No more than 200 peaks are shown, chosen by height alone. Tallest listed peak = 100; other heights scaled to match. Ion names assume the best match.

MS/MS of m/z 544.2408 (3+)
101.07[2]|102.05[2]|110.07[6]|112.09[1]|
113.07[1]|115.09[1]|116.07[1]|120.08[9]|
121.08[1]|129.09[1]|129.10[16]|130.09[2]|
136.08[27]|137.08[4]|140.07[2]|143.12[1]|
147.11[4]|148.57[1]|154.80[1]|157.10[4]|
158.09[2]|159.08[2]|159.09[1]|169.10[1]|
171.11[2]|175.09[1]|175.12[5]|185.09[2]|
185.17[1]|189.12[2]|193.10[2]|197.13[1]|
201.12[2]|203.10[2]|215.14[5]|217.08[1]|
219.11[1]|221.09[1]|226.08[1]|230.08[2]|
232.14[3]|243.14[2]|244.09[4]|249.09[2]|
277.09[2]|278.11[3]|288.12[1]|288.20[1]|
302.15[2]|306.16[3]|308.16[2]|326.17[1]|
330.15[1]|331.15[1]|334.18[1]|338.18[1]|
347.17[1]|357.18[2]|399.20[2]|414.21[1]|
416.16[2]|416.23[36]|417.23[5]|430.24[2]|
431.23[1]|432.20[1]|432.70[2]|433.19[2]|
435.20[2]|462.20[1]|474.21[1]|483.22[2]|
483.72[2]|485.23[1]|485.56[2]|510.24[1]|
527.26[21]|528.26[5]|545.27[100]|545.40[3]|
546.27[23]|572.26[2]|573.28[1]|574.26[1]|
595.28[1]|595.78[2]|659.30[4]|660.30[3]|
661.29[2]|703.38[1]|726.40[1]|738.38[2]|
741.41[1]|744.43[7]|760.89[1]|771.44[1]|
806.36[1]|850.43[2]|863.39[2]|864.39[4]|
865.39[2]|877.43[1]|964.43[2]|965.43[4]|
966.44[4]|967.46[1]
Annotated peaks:
y1 +R 175.12
y2 +M 306.16
y3 +E 435.20
y4 +H 572.26
y5 +S 659.30
y5++ 330.15
y6 +F 806.36
y7 +G 863.39
y7++ 432.20
y8 +T 964.43
b3 +GGY 278.11
y1-NH3 158.09
y8-NH3++ 474.21
y10-NH3++ 595.28
imm E 102.05
imm H 110.07
imm R-NH3 112.09
imm F 120.08
imm Y 136.08
imm F M+1 121.08
imm Y M+1 137.08
y10-NH3++ M+1 595.78
y5 M+1 660.30
First choice: GGYM[Oxidation]ELTGFSHEMR
Posterior probability: 99%
Modified residues: oxidation on M4; Bonds covered: 9 of 13; From protein: Alanine aminotransferase, mitochondrial (ALT1, P52893); Location: 422-435; Measured neutral mass: 1629.701 Da; Stretches of unproven order: G1-Y3, M4-L6

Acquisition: Taxonomy: Saccharomyces cerevisiae. Proteolysis: trypsin. Precursor fragmentation: HCD.